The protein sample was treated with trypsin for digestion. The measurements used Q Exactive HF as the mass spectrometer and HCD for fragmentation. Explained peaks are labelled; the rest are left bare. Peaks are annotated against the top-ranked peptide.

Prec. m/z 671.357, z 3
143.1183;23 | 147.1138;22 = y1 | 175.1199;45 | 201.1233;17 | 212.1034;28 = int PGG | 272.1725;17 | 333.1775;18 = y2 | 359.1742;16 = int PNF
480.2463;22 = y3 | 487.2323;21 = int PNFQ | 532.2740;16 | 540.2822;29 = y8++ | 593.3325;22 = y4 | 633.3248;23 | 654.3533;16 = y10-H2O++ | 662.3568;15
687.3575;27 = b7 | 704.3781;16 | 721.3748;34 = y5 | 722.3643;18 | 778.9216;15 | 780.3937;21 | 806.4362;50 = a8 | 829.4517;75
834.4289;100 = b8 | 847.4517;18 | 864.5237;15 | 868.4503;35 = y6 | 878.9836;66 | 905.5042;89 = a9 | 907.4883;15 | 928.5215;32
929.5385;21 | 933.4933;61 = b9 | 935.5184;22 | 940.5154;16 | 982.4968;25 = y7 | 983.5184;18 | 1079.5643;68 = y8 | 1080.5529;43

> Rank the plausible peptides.
YVRPGGGFVPNFQLFE(cam)K (90%)